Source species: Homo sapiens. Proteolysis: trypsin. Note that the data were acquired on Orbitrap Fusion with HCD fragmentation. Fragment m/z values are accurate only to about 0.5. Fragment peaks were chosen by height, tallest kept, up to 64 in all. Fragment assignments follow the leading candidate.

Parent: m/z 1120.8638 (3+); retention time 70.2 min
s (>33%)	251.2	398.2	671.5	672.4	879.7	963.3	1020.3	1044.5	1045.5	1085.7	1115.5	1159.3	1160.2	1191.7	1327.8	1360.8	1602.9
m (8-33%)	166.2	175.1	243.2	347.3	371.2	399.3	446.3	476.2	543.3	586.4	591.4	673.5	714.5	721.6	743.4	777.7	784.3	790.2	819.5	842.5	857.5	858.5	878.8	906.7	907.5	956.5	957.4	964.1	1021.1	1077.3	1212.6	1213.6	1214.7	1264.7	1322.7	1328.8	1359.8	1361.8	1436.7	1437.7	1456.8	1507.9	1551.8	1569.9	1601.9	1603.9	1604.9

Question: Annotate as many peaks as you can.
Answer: 175.1 = y1, 347.3 = y3, 476.2 = y4, 591.4 = y5, 1044.5 = y9, 1191.7 = y10, 1322.7 = y11, 1436.7 = y12, 1602.9 = y26++, 543.3 = b4, 956.5 = b7, 721.6 = b11++, 777.7 = b12++, 906.7 = b14++, 963.3 = b15++, 1020.3 = b16++, 1085.7 = b17++, 1159.3 = b18++, 1507.9 = b24++, 819.5 = y7 or b6, 957.4 = b7 13C, 1045.5 = y9 13C, 1437.7 = y12 13C

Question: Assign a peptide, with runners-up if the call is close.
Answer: RQEEFEHKEEVLQELNMFPQLDDEATR
Probability: 99%

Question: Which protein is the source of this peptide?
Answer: Guanine nucleotide-binding protein-like 3-like protein (GNL3L, Q9NVN8), residues 95 to 121.

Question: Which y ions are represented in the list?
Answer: y1, y3, y4, y5, y9, y10, y11, y12 and y26.